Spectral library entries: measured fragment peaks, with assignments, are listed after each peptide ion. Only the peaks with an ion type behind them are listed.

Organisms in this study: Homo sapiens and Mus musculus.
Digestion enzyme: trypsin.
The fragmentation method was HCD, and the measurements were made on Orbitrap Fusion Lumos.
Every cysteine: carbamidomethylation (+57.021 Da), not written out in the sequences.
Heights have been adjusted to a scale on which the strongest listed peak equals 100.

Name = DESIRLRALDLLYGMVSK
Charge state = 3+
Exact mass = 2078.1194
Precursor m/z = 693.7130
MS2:
147.113 , 18 = y1
216.135 , 10 = y2-H2O
234.145 , 45 = y2
333.214 , 8 = y3
521.276 , 5 = y5
527.804 , 7 = b9++
585.318 , 53 = b10++
612.358 , 11 = y16+++
641.860 , 6 = b11++
655.372 , 41 = y17+++
684.341 , 7 = y6
687.711 , 21 = prec-H2O+++
688.045 , 36 = prec-NH3+++
698.402 , 16 = b12++
779.934 , 7 = b13++
808.444 , 51 = b14++
873.965 , 100 = b15++
923.498 , 79 = b16++
958.010 , 8 = b17-H2O++
967.014 , 38 = b17++
//
Confidence in the match: secure